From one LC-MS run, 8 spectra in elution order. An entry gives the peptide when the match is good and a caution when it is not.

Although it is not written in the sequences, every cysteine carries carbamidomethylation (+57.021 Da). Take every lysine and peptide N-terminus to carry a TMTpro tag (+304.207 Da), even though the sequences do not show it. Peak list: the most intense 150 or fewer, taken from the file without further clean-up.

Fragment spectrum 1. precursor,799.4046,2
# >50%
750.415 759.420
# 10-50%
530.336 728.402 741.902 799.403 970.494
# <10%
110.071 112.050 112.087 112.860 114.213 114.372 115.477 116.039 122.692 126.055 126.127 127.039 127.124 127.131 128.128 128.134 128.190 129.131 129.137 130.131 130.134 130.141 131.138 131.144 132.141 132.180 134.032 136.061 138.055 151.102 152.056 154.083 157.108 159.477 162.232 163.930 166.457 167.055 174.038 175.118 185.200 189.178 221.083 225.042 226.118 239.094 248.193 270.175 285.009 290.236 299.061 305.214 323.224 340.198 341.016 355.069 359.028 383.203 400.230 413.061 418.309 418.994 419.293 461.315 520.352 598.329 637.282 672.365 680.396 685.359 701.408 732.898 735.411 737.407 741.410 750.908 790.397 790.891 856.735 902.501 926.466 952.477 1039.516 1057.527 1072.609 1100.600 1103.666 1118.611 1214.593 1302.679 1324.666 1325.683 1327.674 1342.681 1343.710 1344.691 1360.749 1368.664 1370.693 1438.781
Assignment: RS[+79.9663]PTSSPTPQR
Confidence: 0.99
Runners-up: nothing close
Modifications: phosphorylation on S2
Formula: C57[13C]7H110N19[15N]2O24P
Calculated mass: 1596.7946 Da
Intensity explained: 53%
Assigned peaks:
m/z 175.12: y1
m/z 400.23: y3
m/z 598.33: y5
m/z 685.36: y6
m/z 970.49: y9
m/z 461.32: b1
m/z 157.11: y1-H2O
m/z 383.20: y3-NH3
m/z 952.48: y9-H2O
m/z 1039.52: y10-H3PO4
m/z 530.34: b2-H3PO4
m/z 902.50: b6-H3PO4
m/z 1100.60: b8-H3PO4
m/z 750.42: prec-H3PO4++
m/z 790.40: prec-H2O++
m/z 799.40: prec++
m/z 226.12: int. PQ
m/z 112.09: imm(R-NH3)
m/z 305.21: whole tag
m/z 126.13: tag reporter
m/z 127.12: tag reporter
m/z 127.13: tag reporter
m/z 128.13: tag reporter
m/z 128.13: tag reporter
m/z 129.13: tag reporter
m/z 129.14: tag reporter
m/z 130.13: tag reporter
m/z 130.13: tag reporter
m/z 130.14: tag reporter
m/z 131.14: tag reporter
m/z 131.14: tag reporter
m/z 132.14: tag reporter

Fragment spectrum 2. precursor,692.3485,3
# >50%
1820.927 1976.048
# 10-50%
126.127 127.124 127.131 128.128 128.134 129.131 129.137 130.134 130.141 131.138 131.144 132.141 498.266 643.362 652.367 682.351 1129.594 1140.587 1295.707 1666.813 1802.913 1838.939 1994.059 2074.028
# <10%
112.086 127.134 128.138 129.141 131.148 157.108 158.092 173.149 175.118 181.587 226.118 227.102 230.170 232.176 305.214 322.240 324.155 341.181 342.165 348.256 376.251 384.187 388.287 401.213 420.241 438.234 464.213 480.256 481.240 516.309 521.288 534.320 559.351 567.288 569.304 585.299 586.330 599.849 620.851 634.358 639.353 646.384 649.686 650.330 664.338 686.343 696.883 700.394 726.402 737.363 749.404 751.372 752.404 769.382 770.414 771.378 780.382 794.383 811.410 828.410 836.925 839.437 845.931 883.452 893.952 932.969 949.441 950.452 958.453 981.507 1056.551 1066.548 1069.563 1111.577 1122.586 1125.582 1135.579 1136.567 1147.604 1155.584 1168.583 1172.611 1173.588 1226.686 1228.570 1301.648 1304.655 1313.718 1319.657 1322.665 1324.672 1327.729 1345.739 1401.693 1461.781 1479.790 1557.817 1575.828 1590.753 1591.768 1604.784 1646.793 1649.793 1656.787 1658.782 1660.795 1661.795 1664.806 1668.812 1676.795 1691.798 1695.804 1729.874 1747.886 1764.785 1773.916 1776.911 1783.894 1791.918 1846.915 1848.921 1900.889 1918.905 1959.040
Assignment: DTESGKS[+79.9663]PSPPER
Confidence: 0.95
Runners-up: DTESGKSPS[+79.9663]PPER (prob. 0.05)
Positional isomers that this scan does not fully resolve.
Modifications: phosphorylation on S7
Formula: C72[13C]14H142N19[15N]4O33P
Calculated mass: 2074.0229 Da
Intensity explained: 44%
Assigned peaks, taking the likeliest candidate:
m/z 175.12: y1
m/z 401.21: y3
m/z 498.27: y4
m/z 585.30: y5
m/z 682.35: y6
m/z 420.24: b1
m/z 521.29: b2
m/z 650.33: b3
m/z 737.36: b4
m/z 794.38: b5
m/z 1226.69: b6
m/z 157.11: y1-H2O
m/z 158.09: y1-NH3
m/z 384.19: y3-NH3
m/z 480.26: y4-H2O
m/z 481.24: y4-NH3
m/z 567.29: y5-H2O
m/z 664.34: y6-H2O
m/z 751.37: y7-H3PO4
m/z 620.85: y9-H3PO4++
m/z 1327.73: y10-H3PO4
m/z 1557.82: y12-H3PO4
m/z 1295.71: b7-H3PO4
m/z 696.88: b8-H3PO4++
m/z 1479.79: b9-H3PO4
m/z 780.38: b9-H2O++
m/z 686.34: prec-H2O+++
m/z 324.16: int. PPE
m/z 112.09: imm(R-NH3)
m/z 305.21: whole tag
m/z 126.13: tag reporter
m/z 127.12: tag reporter
m/z 127.13: tag reporter
m/z 127.13: tag reporter
m/z 128.13: tag reporter
m/z 128.13: tag reporter
m/z 128.14: tag reporter
m/z 129.13: tag reporter
m/z 129.14: tag reporter
m/z 129.14: tag reporter
m/z 130.13: tag reporter
m/z 130.14: tag reporter
m/z 131.14: tag reporter
m/z 131.14: tag reporter
m/z 131.15: tag reporter
m/z 132.14: tag reporter

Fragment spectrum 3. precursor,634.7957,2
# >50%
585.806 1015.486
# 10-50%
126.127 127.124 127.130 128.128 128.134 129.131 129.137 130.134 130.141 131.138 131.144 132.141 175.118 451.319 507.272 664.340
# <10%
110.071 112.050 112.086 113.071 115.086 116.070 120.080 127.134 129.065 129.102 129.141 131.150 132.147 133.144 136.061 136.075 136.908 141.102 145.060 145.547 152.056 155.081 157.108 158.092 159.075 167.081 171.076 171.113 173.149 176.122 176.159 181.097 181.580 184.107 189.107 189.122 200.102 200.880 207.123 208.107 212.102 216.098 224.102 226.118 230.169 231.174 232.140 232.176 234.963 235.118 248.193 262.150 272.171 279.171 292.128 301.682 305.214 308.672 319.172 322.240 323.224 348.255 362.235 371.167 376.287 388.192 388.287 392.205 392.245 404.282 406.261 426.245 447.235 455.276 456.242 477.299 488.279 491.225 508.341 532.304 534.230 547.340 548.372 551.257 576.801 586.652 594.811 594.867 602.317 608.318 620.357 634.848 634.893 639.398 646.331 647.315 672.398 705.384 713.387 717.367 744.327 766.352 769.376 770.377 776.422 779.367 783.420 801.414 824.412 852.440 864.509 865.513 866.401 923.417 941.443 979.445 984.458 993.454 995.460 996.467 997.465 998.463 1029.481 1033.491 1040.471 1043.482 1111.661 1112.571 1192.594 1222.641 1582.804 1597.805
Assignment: SDLYS[+79.9663]SGR
Confidence: 0.95
Runners-up: nothing close
Modifications: phosphorylation on S5
Formula: C44[13C]7H83N12[15N]2O21P
Calculated mass: 1267.5770 Da
Intensity explained: 62%
Assigned peaks:
m/z 175.12: y1
m/z 232.14: y2
m/z 319.17: y3
m/z 392.25: b1
m/z 507.27: b2
m/z 620.36: b3
m/z 783.42: b4
m/z 157.11: y1-H2O
m/z 158.09: y1-NH3
m/z 388.19: y4-H3PO4
m/z 551.26: y5-H3PO4
m/z 664.34: y6-H3PO4
m/z 779.37: y7-H3PO4
m/z 852.44: b5-H3PO4
m/z 585.81: prec-H3PO4++
m/z 112.09: imm(R-NH3)
m/z 136.08: imm(Y)
m/z 305.21: whole tag
m/z 126.13: tag reporter
m/z 127.12: tag reporter
m/z 127.13: tag reporter
m/z 127.13: tag reporter
m/z 128.13: tag reporter
m/z 128.13: tag reporter
m/z 129.13: tag reporter
m/z 129.14: tag reporter
m/z 129.14: tag reporter
m/z 130.13: tag reporter
m/z 130.14: tag reporter
m/z 131.14: tag reporter
m/z 131.14: tag reporter
m/z 131.15: tag reporter
m/z 132.14: tag reporter
m/z 132.15: tag reporter
m/z 133.14: tag reporter
m/z 176.12: y1 isotope

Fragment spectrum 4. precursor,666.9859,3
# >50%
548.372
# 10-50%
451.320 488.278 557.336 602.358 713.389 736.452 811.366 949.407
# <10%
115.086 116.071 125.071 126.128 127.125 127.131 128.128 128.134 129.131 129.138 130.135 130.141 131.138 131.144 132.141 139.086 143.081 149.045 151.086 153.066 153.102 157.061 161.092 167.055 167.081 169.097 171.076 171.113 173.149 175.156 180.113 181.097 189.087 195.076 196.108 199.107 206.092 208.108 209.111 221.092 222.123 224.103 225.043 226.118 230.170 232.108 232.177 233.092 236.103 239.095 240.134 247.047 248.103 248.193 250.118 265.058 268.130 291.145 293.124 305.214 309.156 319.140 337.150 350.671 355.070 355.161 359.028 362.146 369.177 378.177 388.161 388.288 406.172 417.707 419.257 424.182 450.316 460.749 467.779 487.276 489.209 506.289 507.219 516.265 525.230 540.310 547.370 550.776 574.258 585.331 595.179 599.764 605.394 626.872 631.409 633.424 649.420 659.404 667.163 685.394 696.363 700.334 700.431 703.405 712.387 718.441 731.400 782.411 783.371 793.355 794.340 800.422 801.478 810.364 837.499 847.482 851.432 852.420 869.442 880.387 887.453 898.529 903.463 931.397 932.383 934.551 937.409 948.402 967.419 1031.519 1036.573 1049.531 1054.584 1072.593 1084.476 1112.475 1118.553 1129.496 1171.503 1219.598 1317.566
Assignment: NS[+79.9663]PQSS[+79.9663]PTSTPK
Confidence: 0.90
Runners-up: nothing close
Modifications: phosphorylation on S2 and phosphorylation on S6
Formula: C66[13C]14H135N17[15N]4O33P2
Calculated mass: 1997.9357 Da
Intensity explained: 62%
Assigned peaks:
m/z 451.32: y1
m/z 548.37: y2
m/z 649.42: y3
m/z 736.45: y4
m/z 837.50: y5
m/z 934.55: y6
m/z 467.78: y6++
m/z 419.26: b1
m/z 811.37: b4
m/z 631.41: y3-H2O
m/z 718.44: y4-H2O
m/z 488.28: b2-H3PO4
m/z 585.33: b3-H3PO4
m/z 713.39: b4-H3PO4
m/z 793.36: b4-H2O
m/z 794.34: b4-NH3
m/z 800.42: b5-H3PO4
m/z 880.39: b5-H2O
m/z 967.42: b6-H3PO4
m/z 783.37: a4
m/z 161.09: int. TS-CO
m/z 171.08: int. TS-H2O
m/z 171.11: int. PT-CO
m/z 181.10: int. PT-H2O
m/z 189.09: int. TS
m/z 199.11: int. PT
m/z 226.12: int. PQ
m/z 247.05: int. S[+79.9663]P-H2O
m/z 265.06: int. S[+79.9663]P
m/z 305.21: whole tag
m/z 126.13: tag reporter
m/z 127.13: tag reporter
m/z 127.13: tag reporter
m/z 128.13: tag reporter
m/z 128.13: tag reporter
m/z 129.13: tag reporter
m/z 129.14: tag reporter
m/z 130.14: tag reporter
m/z 130.14: tag reporter
m/z 131.14: tag reporter
m/z 131.14: tag reporter
m/z 132.14: tag reporter

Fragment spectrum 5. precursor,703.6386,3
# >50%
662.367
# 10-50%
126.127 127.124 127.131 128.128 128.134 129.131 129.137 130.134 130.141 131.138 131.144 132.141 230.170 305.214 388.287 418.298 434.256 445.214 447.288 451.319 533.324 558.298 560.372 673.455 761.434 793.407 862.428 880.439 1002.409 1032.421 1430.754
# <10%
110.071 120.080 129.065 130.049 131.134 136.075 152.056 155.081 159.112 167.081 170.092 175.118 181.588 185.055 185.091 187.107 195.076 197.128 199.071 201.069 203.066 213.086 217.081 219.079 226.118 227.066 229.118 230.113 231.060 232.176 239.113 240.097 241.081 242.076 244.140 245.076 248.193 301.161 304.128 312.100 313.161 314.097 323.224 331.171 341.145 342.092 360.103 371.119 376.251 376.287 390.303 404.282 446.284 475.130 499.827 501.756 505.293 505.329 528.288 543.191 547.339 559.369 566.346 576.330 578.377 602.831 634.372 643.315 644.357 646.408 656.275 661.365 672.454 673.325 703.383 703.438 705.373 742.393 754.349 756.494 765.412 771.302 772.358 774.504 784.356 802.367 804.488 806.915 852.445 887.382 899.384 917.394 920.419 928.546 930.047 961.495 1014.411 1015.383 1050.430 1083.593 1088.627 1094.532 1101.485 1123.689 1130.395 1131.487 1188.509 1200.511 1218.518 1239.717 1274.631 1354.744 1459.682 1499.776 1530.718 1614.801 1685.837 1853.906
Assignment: EVEMSVDDEDINSS[+79.9663]R
Confidence: 0.55
Runners-up: EVEMSVDDEDINS[+79.9663]SR (prob. 0.40)
Positional isomers that this scan does not fully resolve.
Assigned peaks, taking the likeliest candidate:
m/z 175.12: y1
m/z 543.19: y4
m/z 656.28: y5
m/z 771.30: y6
m/z 1130.40: y9
m/z 434.26: b1
m/z 533.32: b2
m/z 662.37: b3
m/z 793.41: b4
m/z 880.44: b5
m/z 1094.53: b7
m/z 244.14: y2-H3PO4
m/z 331.17: y3-H3PO4
m/z 445.21: y4-H3PO4
m/z 558.30: y5-H3PO4
m/z 673.33: y6-H3PO4
m/z 802.37: y7-H3PO4
m/z 917.39: y8-H3PO4
m/z 1032.42: y9-H3PO4
m/z 1131.49: y10-H3PO4
m/z 1218.52: y11-H3PO4
m/z 644.36: b3-H2O
m/z 862.43: b5-H2O
m/z 961.50: b6-H2O
m/z 505.33: a2
m/z 634.37: a3
m/z 765.41: a4
m/z 852.45: a5
m/z 159.11: int. SV-CO
m/z 187.11: int. SV
m/z 201.07: int. MS-H2O
m/z 203.07: int. DD-CO
m/z 217.08: int. DE-CO
m/z 219.08: int. MS
m/z 227.07: int. DE-H2O
m/z 229.12: int. VE
m/z 231.06: int. DD
m/z 245.08: int. DE
m/z 342.09: int. DDE-H2O
m/z 360.10: int. DDE
m/z 475.13: int. DDED
m/z 305.21: whole tag
m/z 126.13: tag reporter
m/z 127.12: tag reporter
m/z 127.13: tag reporter
m/z 128.13: tag reporter
m/z 128.13: tag reporter
m/z 129.13: tag reporter
m/z 129.14: tag reporter
m/z 130.13: tag reporter
m/z 130.14: tag reporter
m/z 131.13: tag reporter
m/z 131.14: tag reporter
m/z 131.14: tag reporter
m/z 132.14: tag reporter

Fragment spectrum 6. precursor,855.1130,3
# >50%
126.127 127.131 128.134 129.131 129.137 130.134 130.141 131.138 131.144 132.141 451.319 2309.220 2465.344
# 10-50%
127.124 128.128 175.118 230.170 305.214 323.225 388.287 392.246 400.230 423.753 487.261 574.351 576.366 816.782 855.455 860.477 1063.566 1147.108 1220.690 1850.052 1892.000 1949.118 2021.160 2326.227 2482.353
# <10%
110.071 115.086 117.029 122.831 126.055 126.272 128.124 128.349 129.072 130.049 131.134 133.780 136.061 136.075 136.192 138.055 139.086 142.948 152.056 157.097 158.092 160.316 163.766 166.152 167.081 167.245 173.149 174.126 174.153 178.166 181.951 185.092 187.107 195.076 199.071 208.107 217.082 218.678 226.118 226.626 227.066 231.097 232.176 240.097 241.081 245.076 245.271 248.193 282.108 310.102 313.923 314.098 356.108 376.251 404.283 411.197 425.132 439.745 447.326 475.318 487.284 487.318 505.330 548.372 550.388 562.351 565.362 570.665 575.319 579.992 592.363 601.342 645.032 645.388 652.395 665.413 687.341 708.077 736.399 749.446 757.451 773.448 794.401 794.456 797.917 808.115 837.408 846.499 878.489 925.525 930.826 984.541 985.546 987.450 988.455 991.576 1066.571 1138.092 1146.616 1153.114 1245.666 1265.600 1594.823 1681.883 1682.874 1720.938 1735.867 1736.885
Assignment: SLS[+79.9663]PLSGTTDTKAESPAGR
Confidence: 0.90
Runners-up: SLSPLS[+79.9663]GTTDTKAESPAGR (prob. 0.05)
Positional isomers that this scan does not fully resolve.
Modifications: phosphorylation on S3
Formula: C93[13C]14H182N25[15N]4O40P
Calculated mass: 2562.3188 Da
Intensity explained: 58%
Assigned peaks, taking the likeliest candidate:
m/z 175.12: y1
m/z 400.23: y4
m/z 487.26: y5
m/z 687.34: y7
m/z 1220.69: y9
m/z 1594.82: y13
m/z 797.92: y13++
m/z 1892.00: y16
m/z 392.25: b1
m/z 505.33: b2
m/z 158.09: y1-NH3
m/z 487.32: b2-H2O
m/z 574.35: b3-H3PO4
m/z 1245.67: b10-H3PO4
m/z 1850.05: b13-H3PO4
m/z 925.53: b13-H3PO4++
m/z 226.12: int. PAG
m/z 305.21: whole tag
m/z 126.13: tag reporter
m/z 127.12: tag reporter
m/z 127.13: tag reporter
m/z 128.12: tag reporter
m/z 128.13: tag reporter
m/z 128.13: tag reporter
m/z 129.13: tag reporter
m/z 129.14: tag reporter
m/z 130.13: tag reporter
m/z 130.14: tag reporter
m/z 131.13: tag reporter
m/z 131.14: tag reporter
m/z 131.14: tag reporter
m/z 132.14: tag reporter

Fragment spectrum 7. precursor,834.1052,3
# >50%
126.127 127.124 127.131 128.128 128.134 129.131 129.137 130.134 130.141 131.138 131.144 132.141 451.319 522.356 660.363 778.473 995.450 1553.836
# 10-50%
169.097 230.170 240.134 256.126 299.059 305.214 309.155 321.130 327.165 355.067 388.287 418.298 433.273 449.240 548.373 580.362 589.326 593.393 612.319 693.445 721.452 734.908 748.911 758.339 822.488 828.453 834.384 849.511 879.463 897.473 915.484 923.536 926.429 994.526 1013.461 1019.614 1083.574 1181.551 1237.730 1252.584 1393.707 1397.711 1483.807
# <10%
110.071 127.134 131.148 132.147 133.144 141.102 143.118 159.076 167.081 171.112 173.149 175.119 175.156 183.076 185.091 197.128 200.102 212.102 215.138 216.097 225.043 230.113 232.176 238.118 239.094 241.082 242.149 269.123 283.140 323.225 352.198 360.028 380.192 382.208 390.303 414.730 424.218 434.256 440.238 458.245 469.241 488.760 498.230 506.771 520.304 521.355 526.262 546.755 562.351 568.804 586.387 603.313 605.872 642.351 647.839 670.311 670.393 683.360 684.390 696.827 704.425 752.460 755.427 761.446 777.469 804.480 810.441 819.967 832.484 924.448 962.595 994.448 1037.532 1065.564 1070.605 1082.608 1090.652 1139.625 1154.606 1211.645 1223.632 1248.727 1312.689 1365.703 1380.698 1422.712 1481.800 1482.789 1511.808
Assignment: QSS[+79.9663]APASPAASAAGLAGQAAK
Confidence: 0.95
Runners-up: nothing close
Modifications: phosphorylation on S3
Formula: C91[13C]14H177N26[15N]4O37P
Calculated mass: 2499.2980 Da
Intensity explained: 72%
Assigned peaks:
m/z 451.32: y1
m/z 522.36: y2
m/z 593.39: y3
m/z 721.45: y4
m/z 778.47: y5
m/z 849.51: y6
m/z 962.60: y7
m/z 1019.61: y8
m/z 1090.65: y9
m/z 1248.73: y11
m/z 433.27: b1
m/z 520.30: b2
m/z 758.34: b4
m/z 926.43: b6
m/z 1013.46: b7
m/z 1181.55: b9
m/z 1252.58: b10
m/z 704.43: y4-NH3
m/z 761.45: y5-NH3
m/z 832.48: y6-NH3
m/z 589.33: b3-H3PO4
m/z 660.36: b4-H3PO4
m/z 828.45: b6-H3PO4
m/z 915.48: b7-H3PO4
m/z 995.45: b7-H2O
m/z 1083.57: b9-H3PO4
m/z 1154.61: b10-H3PO4
m/z 1312.69: b12-H3PO4
m/z 1553.84: b15-H3PO4
m/z 141.10: int. AP-CO
m/z 143.12: int. GL-CO
m/z 159.08: int. AS
m/z 167.08: int. SP-H2O
m/z 169.10: int. AP
m/z 171.11: int. GL
m/z 185.09: int. SP
m/z 200.10: int. QA
m/z 212.10: int. AAS-H2O
m/z 230.11: int. AAS
m/z 240.13: int. APA
m/z 242.15: int. AGL
m/z 327.17: int. APAS
m/z 424.22: int. PASPA
m/z 469.24: int. PAASAA
m/z 305.21: whole tag
m/z 126.13: tag reporter
m/z 127.12: tag reporter
m/z 127.13: tag reporter
m/z 127.13: tag reporter
m/z 128.13: tag reporter
m/z 128.13: tag reporter
m/z 129.13: tag reporter
m/z 129.14: tag reporter
m/z 130.13: tag reporter
m/z 130.14: tag reporter
m/z 131.14: tag reporter
m/z 131.14: tag reporter
m/z 131.15: tag reporter
m/z 132.14: tag reporter
m/z 132.15: tag reporter
m/z 133.14: tag reporter

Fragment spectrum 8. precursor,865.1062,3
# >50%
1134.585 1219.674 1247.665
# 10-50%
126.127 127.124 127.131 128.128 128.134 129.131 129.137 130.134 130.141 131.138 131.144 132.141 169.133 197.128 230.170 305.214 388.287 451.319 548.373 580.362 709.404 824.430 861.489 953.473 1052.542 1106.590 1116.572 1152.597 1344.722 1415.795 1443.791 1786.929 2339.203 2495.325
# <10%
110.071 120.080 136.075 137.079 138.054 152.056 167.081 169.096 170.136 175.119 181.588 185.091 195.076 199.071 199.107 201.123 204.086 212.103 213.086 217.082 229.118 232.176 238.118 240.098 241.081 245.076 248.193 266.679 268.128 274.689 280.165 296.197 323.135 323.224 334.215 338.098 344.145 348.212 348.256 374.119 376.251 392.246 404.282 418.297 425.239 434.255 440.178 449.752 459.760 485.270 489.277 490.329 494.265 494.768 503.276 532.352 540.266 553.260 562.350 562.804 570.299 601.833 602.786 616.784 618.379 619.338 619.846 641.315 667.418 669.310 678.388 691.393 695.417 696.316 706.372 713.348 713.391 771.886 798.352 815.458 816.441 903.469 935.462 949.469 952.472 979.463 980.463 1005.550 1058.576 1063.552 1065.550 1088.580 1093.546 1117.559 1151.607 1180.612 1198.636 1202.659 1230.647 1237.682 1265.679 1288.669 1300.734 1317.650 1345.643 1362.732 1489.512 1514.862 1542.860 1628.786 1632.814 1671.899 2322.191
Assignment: ARYPS[+79.9663]GSEIPVVEDEEK
Confidence: 0.90
Runners-up: ARYPSGS[+79.9663]EIPVVEDEEK (prob. 0.10)
Positional isomers that this scan does not fully resolve.
Modifications: phosphorylation on S5
Formula: C98[13C]14H180N23[15N]4O40P
Calculated mass: 2592.2970 Da
Intensity explained: 71%
Assigned peaks, taking the likeliest candidate:
m/z 451.32: y1
m/z 580.36: y2
m/z 709.40: y3
m/z 824.43: y4
m/z 953.47: y5
m/z 1052.54: y6
m/z 1151.61: y7
m/z 376.25: b1
m/z 532.35: b2
m/z 266.68: b2++
m/z 695.42: b3
m/z 348.21: b3++
m/z 616.78: b8++
m/z 1345.64: b9
m/z 562.35: y2-H2O
m/z 691.39: y3-H2O
m/z 935.46: y5-H2O
m/z 1230.65: y8-H2O
m/z 678.39: b3-NH3
m/z 861.49: b5-H3PO4
m/z 459.76: b6-H3PO4++
m/z 1005.55: b7-H3PO4
m/z 503.28: b7-H3PO4++
m/z 1134.59: b8-H3PO4
m/z 1247.67: b9-H3PO4
m/z 1344.72: b10-H3PO4
m/z 1443.79: b11-H3PO4
m/z 1542.86: b12-H3PO4
m/z 1671.90: b13-H3PO4
m/z 1786.93: b14-H3PO4
m/z 348.26: a1
m/z 667.42: a3
m/z 1317.65: a9
m/z 169.13: int. PV-CO
m/z 197.13: int. PV
m/z 199.07: int. SE-H2O
m/z 201.12: int. VE-CO
m/z 217.08: int. SE
m/z 229.12: int. VE
m/z 245.08: int. ED
m/z 296.20: int. PVV
m/z 344.15: int. VED
m/z 374.12: int. EDE
m/z 425.24: int. PVVE
m/z 540.27: int. PVVED
m/z 669.31: int. PVVEDE
m/z 136.08: imm(Y)
m/z 305.21: whole tag
m/z 126.13: tag reporter
m/z 127.12: tag reporter
m/z 127.13: tag reporter
m/z 128.13: tag reporter
m/z 128.13: tag reporter
m/z 129.13: tag reporter
m/z 129.14: tag reporter
m/z 130.13: tag reporter
m/z 130.14: tag reporter
m/z 131.14: tag reporter
m/z 131.14: tag reporter
m/z 132.14: tag reporter
m/z 137.08: imm(Y) isotope
m/z 170.14: int. PV-CO isotope

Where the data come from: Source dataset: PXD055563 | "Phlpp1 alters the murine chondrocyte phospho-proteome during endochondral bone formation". The sample was taken from Mus musculus. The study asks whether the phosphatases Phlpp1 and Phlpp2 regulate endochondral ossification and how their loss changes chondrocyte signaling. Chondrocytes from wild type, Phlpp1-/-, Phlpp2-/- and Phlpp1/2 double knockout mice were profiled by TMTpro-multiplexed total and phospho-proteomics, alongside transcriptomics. Sample details: material: chondrocytes; extract: phosphopeptide enriched (Fe-NTA); fraction: 11. The peptides come from proteins digested with trypsin. Acquired on Orbitrap Fusion Lumos.